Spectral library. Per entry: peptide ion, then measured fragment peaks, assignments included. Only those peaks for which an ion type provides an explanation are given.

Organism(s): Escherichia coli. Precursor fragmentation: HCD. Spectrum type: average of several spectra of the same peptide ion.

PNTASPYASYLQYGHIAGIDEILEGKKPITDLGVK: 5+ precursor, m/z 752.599
261.12=15 = int(PY);
313.15=22 = b3+;
366.17=21 = b4-H2O+;
416.29=58 = y4+;
453.21=54 = b5-H2O+;
550.26=22 = b6-H2O+;
568.27=71 = b6+;
699.42=27 = y13++;
731.33=48 = b7+;
802.37=34 = b8+;
822.79=23 = y23+++;
842.51=100 = y8+;
871.39=33 = b9-H2O+;
878.01=74 = y16++;
889.41=28 = b9+;
903.18=52 = y25+++;
957.53=30 = y26+++;
963.05=24 = y18++;
970.59=26 = y9+;
986.54=50 = y27+++;
998.57=62 = y19++;
1010.22=35 = y28+++;
1055.11=23 = y20++;
1152.15=23 = y22++;
1155.71=23 = y11+;
1233.68=23 = y23++
Confidence: firm